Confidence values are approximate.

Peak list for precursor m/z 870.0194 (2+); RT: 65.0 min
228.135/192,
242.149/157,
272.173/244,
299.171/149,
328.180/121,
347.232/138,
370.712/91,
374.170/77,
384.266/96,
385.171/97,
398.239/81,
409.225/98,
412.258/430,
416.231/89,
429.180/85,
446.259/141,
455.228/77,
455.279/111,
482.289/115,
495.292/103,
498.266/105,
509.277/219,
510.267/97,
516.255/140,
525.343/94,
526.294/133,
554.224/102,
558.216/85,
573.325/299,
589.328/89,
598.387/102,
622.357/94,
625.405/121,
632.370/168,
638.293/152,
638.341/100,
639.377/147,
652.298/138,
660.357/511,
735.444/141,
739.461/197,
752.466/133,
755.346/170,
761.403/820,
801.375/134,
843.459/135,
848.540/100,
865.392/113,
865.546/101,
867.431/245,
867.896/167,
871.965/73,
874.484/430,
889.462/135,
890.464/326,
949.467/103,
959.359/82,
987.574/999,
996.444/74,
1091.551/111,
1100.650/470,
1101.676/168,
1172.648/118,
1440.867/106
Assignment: VQALNLILLTSPELSK
Conf.: 99%
PTMs: none; Chemical formula: C79H139N19O24; Theoretical neutral mass: 1738.0240 Da; Matched intensity: 49%; Backbone bonds with an ion: 11 of 15; Neutral mass: 1738.024 Da; Cleavage: one end was not made by the enzyme; Order not fixed by the main ion series: V1-Q2, P12-E13, L14-K16
Annotated peaks:
* 347.232 = y3+
* 573.325 = y5+
* 660.357 = y6+
* 761.403 = y7+
* 874.484 = y8+
* 987.574 = y9+
* 1100.650 = y10+
* 1440.867 = y13+
* 228.135 = b2+
* 299.171 = b3+
* 412.258 = b4+
* 526.294 = b5+
* 639.377 = b6+
* 752.466 = b7+
* 865.546 = b8+
* 509.277 = b5-NH3+
* 622.357 = b6-NH3+
* 735.444 = b7-NH3+

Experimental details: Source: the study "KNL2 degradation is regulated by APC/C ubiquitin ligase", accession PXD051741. Material from Arabidopsis thaliana was analysed. Sample details: extract: IgG bead affinity purification, in-gel tryptic digest. Peptides were generated by digestion with trypsin. Mass spectrometer: maXis.